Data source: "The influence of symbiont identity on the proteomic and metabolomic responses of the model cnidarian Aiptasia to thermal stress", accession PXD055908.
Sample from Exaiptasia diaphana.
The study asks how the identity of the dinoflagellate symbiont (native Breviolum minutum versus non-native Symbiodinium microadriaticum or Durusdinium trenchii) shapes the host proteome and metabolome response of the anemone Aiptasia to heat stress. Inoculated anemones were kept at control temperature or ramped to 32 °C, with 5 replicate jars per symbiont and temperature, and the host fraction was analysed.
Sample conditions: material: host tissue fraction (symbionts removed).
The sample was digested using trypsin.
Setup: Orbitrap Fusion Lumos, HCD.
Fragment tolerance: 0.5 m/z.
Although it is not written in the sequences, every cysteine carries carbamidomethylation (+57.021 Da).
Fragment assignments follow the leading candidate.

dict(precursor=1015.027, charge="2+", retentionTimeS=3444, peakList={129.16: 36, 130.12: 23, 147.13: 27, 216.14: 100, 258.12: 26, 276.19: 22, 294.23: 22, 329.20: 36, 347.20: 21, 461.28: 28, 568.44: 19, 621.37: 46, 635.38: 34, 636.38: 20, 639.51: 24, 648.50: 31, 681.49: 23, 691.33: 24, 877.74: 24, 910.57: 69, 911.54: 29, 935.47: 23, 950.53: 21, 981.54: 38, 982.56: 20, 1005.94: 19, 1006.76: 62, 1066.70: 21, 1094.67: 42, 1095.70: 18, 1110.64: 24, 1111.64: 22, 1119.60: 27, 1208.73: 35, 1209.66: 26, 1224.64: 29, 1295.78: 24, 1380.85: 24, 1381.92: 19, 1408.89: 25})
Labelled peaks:
- 147.13: y1
- 276.19: y2
- 347.20: y3
- 461.28: y4
- 621.37: y5
- 935.47: y8
- 1119.60: y10
- 568.44: b5
- 681.49: b6
- 910.57: b8
- 981.54: b9
- 1094.67: b10
- 1208.73: b11
- 1295.78: b12
- 648.50: b12²⁺
- 1408.89: b13
- 877.74: b16²⁺
- 129.16: y1-H2O
- 258.12: y2-H2O
- 329.20: y3-H2O
- 1066.70: a10
- 1380.85: a13
- 1005.94: parent-H2O²⁺
- 911.54: b8 M+1
- 982.56: b9 M+1
- 1095.70: b10 M+1
- 1209.66: b11 M+1
Putative IDs:
#1 VRVNVLNDALNSICNAEK [confident, 99%]
Modified residues: only the fixed ones
Calculated mass: 2028.0422 Da
Bond coverage: 12 of 17
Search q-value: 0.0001
Species: Exaiptasia diaphana
Order not shown by the fragments: V1-V5, N7-D8